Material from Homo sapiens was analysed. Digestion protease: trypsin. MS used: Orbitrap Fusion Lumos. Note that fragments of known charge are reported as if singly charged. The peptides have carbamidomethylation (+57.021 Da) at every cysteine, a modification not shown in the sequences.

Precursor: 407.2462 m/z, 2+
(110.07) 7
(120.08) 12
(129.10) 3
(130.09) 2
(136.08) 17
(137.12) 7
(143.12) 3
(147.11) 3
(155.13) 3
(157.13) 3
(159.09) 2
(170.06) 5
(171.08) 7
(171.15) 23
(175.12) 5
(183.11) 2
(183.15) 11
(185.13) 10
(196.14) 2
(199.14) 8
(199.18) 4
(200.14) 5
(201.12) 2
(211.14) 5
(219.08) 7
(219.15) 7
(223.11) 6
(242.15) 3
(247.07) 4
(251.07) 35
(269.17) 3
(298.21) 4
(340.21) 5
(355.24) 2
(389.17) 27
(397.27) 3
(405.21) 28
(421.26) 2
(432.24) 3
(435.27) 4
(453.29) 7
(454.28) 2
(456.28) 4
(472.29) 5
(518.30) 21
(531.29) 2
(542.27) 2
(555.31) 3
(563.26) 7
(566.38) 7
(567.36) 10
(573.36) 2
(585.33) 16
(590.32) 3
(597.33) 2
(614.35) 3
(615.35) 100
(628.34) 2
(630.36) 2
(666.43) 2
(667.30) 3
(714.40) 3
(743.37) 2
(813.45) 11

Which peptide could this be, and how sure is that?
VVPLYGR(+10)
Probability correct: 0.99

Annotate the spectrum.
y1 +R(+10) at 185.13, y2 +G at 242.15, y3 +Y at 405.21, y4 +L at 518.30, y5 +P at 615.35, b2 +VV at 199.14, a2 at 171.15, internal PL-CO at 183.15, internal PL at 211.14, immonium Y at 136.08

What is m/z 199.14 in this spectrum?
m/z 199.14 corresponds to b2, i.e. the first 2 residues (VV), charge 1+.

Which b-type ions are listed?
b2.

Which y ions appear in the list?
y1, y2, y3, y4 and y5.

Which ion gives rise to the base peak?
The identity of the m/z 615.35 peak is y5: the last 5 residues (PLYGR), charge 1+.